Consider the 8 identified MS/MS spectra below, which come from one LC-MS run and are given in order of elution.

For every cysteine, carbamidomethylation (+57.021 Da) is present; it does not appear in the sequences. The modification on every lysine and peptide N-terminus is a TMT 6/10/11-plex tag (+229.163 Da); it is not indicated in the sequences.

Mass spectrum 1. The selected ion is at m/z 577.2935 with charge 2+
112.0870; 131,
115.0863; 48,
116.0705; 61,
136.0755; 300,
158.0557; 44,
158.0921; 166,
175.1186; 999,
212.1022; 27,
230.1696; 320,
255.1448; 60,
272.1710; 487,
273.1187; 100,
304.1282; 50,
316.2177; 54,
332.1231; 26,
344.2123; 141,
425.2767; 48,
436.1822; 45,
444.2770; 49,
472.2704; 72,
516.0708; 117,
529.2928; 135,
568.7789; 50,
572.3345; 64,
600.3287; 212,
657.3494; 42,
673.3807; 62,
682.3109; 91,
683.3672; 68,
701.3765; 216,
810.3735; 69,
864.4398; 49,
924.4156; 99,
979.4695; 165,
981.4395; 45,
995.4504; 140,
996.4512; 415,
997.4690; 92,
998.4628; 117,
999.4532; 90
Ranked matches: {"NQGATYDR": 0.99}
Theoretical neutral mass: 1152.5726 Da
What each peak is: y1+ (175.12); y6+ (682.31); y7+ (810.37); b1+ (344.21); b2+ (472.27); b3+ (529.29); b4+ (600.33); b5+ (701.38); b6+ (864.44); b7+ (979.47); y1-NH3+ (158.09); y2-NH3+ (273.12); y3-NH3+ (436.18); b5-H2O+ (683.37); a1+ (316.22); a2+ (444.28); a4+ (572.33); a5+ (673.38); precursor-NH3++ (568.78); R-NH3 immonium (112.09); Y immonium (136.08); whole tag (230.17)

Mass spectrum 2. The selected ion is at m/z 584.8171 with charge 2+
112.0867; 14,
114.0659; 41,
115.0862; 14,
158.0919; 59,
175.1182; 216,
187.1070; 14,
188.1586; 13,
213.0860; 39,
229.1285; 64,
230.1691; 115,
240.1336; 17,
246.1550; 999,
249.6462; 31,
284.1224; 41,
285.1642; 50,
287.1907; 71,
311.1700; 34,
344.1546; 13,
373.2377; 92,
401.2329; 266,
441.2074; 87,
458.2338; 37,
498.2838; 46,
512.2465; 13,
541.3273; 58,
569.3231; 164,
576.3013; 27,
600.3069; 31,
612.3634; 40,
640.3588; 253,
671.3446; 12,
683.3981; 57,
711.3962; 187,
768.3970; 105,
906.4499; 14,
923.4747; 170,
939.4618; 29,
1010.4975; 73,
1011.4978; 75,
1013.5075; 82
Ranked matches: {"GNPAAAPDAR": 0.99}
Theoretical neutral mass: 1167.6199 Da
What each peak is: y1+ (175.12); y2+ (246.16); y4+ (458.23); y6+ (600.31); y7+ (671.34); y8+ (768.40); b1+ (287.19); b2+ (401.23); b3+ (498.28); b4+ (569.32); b5+ (640.36); b6+ (711.40); b8+ (923.47); y1-NH3+ (158.09); y2-NH3+ (229.13); y3-NH3+ (344.15); y4-NH3+ (441.21); y5-NH3+ (512.25); b8-NH3+ (906.45); a2+ (373.24); a4+ (541.33); a5+ (612.36); a6+ (683.40); precursor-NH3++ (576.30); int. PD (213.09); int. PAA (240.13); int. APD (284.12); int. PAAA (311.17); R-NH3 immonium (112.09); whole tag (230.17)

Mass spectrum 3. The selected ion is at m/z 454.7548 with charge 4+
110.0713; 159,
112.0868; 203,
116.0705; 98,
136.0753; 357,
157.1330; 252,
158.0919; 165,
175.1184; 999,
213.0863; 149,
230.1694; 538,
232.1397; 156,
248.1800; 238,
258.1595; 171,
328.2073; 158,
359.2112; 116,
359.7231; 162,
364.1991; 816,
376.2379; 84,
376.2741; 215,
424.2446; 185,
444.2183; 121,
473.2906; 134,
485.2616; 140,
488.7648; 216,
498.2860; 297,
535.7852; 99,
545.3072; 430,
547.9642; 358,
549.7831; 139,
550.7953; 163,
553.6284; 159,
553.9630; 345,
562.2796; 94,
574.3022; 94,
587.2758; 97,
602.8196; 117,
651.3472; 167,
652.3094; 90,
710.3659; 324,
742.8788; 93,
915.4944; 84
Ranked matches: {"ERPDLEEAKDR": 0.99}
Theoretical neutral mass: 1814.9892 Da
What each peak is: y1+ (175.12); y4++ (359.72); y5++ (424.24); y6++ (488.76); y7++ (545.31); y8++ (602.82); y9++ (651.35); b1+ (359.21); b2++ (258.16); b4++ (364.20); b6++ (485.26); b7++ (549.78); b10+++ (547.96); y1-NH3+ (158.09); b2-NH3+ (498.29); b4-NH3+ (710.37); int. PD (213.09); int. KD (473.29); R-NH3 immonium (112.09); whole tag (230.17)

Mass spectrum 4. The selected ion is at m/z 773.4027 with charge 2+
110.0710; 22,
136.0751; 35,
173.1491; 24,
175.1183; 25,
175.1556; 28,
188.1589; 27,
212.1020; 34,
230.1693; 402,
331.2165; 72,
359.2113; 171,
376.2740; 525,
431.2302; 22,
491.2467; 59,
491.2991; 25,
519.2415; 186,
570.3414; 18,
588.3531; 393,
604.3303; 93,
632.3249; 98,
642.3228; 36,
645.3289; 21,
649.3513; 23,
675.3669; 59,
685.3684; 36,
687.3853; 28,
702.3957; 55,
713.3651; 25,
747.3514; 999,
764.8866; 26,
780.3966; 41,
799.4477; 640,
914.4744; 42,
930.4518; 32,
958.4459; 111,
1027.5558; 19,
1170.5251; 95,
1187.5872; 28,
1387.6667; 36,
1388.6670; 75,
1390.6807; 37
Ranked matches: {"ECLDPNPDK": 0.99}
Theoretical neutral mass: 1544.7910 Da
What each peak is: y1+ (376.27); y2+ (491.30); y3+ (588.35); y4+ (702.40); y5+ (799.45); y6+ (914.47); y7+ (1027.56); y8+ (1187.59); b1+ (359.21); b2+ (519.24); b3+ (632.32); b4+ (747.35); b6+ (958.45); b8+ (1170.53); y3-H2O+ (570.34); y4-NH3+ (685.37); a1+ (331.22); a2+ (491.25); a3+ (604.33); a6+ (930.45); precursor-NH3++ (764.89); int. PN (212.10); whole tag (230.17)

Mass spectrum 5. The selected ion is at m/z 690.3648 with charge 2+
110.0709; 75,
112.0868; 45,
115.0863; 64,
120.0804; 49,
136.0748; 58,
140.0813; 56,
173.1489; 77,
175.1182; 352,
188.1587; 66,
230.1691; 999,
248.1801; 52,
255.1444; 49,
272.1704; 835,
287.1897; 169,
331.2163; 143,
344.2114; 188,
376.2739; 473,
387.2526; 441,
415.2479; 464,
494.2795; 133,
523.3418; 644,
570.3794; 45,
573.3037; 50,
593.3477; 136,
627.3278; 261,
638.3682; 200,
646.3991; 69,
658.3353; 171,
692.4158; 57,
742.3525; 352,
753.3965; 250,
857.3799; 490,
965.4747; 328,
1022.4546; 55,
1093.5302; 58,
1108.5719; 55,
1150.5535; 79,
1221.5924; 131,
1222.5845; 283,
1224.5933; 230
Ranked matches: {"GGAPDDDFK": 0.99}
Theoretical neutral mass: 1378.7134 Da
What each peak is: y1+ (376.27); y2+ (523.34); y3+ (638.37); y4+ (753.40); y6+ (965.47); y8+ (1093.53); b1+ (287.19); b2+ (344.21); b3+ (415.25); b5+ (627.33); b6+ (742.35); b7+ (857.38); a3+ (387.25); F immonium (120.08); whole tag (230.17)

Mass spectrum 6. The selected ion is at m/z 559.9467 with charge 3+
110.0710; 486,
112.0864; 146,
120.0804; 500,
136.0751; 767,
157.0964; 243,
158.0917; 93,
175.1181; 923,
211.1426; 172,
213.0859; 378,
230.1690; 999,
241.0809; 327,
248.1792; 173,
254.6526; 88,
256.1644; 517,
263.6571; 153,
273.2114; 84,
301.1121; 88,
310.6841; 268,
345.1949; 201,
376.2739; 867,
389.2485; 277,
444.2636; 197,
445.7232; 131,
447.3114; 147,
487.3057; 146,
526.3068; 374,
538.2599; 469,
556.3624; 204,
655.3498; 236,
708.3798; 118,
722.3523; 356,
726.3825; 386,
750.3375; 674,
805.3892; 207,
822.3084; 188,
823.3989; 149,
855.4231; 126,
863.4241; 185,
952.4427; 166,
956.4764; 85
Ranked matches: {"DVDYTEAEHTIR": 0.99}
Theoretical neutral mass: 1676.8209 Da
What each peak is: y1+ (175.12); y3+ (389.25); y4+ (526.31); y4++ (263.66); y5+ (655.35); y6+ (726.38); y7+ (855.42); y8+ (956.48); b1+ (345.19); b2+ (444.26); b4+ (722.35); b5+ (823.40); b6+ (952.44); y1-NH3+ (158.09); y4-H2O++ (254.65); y6-H2O+ (708.38); b5-H2O+ (805.39); H immonium (110.07); R-NH3 immonium (112.09); Y immonium (136.08); whole tag (230.17)

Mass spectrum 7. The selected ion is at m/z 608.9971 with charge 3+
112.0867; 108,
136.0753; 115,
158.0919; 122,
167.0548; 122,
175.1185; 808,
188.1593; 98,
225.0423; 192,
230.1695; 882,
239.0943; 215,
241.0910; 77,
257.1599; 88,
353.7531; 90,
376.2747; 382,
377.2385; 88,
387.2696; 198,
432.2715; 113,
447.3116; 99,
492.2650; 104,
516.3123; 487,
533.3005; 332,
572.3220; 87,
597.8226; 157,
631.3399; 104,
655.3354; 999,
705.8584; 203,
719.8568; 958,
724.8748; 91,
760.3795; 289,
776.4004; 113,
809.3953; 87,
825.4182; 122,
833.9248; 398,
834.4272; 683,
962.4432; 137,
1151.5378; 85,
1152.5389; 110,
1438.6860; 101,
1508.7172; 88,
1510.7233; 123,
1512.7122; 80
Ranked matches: {"FKESDEDEIVR": 0.99}
Theoretical neutral mass: 1823.9671 Da
What each peak is: y1+ (175.12); y3+ (387.27); y4+ (516.31); y5+ (631.34); y6+ (760.38); y8+ (962.44); y10++ (724.87); b1+ (377.24); b3++ (432.27); b5++ (533.30); b6++ (597.82); b7++ (655.34); b8++ (719.86); b9++ (776.40); y1-NH3+ (158.09); y2-NH3+ (257.16); R-NH3 immonium (112.09); whole tag (230.17)

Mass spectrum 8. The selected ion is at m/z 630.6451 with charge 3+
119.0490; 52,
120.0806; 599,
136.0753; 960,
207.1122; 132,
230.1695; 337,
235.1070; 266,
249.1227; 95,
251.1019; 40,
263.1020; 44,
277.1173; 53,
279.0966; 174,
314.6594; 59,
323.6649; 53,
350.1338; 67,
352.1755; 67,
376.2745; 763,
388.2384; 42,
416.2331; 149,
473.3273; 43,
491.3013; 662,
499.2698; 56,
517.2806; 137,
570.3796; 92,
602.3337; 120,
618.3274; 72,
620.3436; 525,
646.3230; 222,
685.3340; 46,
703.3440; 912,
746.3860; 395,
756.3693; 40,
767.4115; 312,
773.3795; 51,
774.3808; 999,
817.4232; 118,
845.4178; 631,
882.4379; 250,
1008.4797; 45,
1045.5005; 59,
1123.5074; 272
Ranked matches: {"GETEGAAYDFEDK": 0.99}
Theoretical neutral mass: 1888.9096 Da
What each peak is: y1+ (376.27); y2+ (491.30); y3+ (620.34); y4+ (767.41); y5+ (882.44); y6+ (1045.50); b2+ (416.23); b3+ (517.28); b4+ (646.32); b5+ (703.34); b6+ (774.38); b7+ (845.42); b8+ (1008.48); b9+ (1123.51); y3-H2O+ (602.33); b3-H2O+ (499.27); b5-H2O+ (685.33); b6-H2O+ (756.37); a2+ (388.24); a4+ (618.33); a6+ (746.39); a7+ (817.42); int. AY-CO (207.11); int. AY (235.11); int. FE-CO (249.12); int. YD-CO (251.10); int. DF (263.10); int. FE (277.12); int. YD (279.10); int. AYD (350.13); F immonium (120.08); Y immonium (136.08); whole tag (230.17)

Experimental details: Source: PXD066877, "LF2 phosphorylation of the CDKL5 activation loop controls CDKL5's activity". The biological material was derived from Chlamydomonas reinhardtii. Recorded for this sample: method: TMT 6-plex, Q Exactive Plus. The digest was prepared with trypsin. Fragment ions were generated by HCD.